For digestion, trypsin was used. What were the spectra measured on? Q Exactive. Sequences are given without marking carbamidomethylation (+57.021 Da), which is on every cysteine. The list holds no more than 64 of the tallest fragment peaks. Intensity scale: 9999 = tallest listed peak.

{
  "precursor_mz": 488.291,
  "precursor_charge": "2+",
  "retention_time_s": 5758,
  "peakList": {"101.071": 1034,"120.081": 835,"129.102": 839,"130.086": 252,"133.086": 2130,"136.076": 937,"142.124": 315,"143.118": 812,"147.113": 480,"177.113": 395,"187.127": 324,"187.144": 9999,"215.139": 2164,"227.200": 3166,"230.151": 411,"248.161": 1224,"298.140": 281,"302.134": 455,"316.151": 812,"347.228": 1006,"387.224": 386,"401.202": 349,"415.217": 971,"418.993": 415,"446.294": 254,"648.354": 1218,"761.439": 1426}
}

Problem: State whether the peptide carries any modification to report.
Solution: The answer is no.

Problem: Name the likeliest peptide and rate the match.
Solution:
1) TLLSDVVTK (confidence 99%)

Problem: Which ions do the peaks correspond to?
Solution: 187.144 is a2+, 215.139 is b2+, 761.439 is y7+, 248.161 is y2+, 648.354 is y6+, 347.228 is y3+, 415.217 is int(LSDV), 129.102 is y1-H2O+, 316.151 is int(LSD), 147.113 is y1+, 302.134 is int(SDV), 230.151 is y2-H2O+, 401.202 is int(SDVV), 298.140 is int(LSD-H2O), 446.294 is y4+, 130.086 is y1-NH3+

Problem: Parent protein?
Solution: Pregnancy zone protein-like (LOC611458, A0A8P0NTM6), residues 71 to 79 (shared; other genes: 7).

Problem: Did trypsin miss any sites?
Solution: No.

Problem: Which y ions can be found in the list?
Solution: y1, y2, y3, y4, y6 and y7.

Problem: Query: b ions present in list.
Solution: b2.